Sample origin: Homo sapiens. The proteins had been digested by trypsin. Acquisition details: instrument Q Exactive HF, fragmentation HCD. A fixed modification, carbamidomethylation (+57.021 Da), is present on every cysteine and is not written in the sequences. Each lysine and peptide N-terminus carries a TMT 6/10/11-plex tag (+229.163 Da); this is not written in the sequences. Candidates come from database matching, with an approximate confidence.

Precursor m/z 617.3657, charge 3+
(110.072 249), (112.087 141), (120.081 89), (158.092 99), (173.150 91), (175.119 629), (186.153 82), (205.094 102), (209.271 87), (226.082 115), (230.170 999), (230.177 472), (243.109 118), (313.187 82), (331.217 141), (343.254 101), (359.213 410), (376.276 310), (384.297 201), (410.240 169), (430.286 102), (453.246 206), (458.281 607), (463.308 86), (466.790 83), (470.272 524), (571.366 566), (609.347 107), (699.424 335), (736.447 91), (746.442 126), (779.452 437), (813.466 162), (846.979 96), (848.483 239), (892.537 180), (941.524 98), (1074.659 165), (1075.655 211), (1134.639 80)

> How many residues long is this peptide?
The peptide is 14 residues long.

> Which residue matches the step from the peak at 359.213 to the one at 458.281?
Between the peaks lies a gap of 99.068, matching valine (V), for which the residue mass is 99.068.

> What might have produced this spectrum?
EVLQNQLGIRPPTR, probability 99%

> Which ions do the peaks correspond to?
tag ion 230.17
y1 175.12
b2 458.28
b3 571.37
y4 470.27
y7-NH3 779.45
b1 359.21
b4 699.42
y4-NH3 453.25
y8-NH3 892.54
b5 813.47
R-NH3 immonium 112.09
a1 331.22
y13++ 746.44
internal QN 243.11
y5-NH3 609.35
a2 430.29
y1-NH3 158.09
b6 941.52
y10-NH3 1134.64

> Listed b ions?
b1, b2, b3, b4, b5 and b6.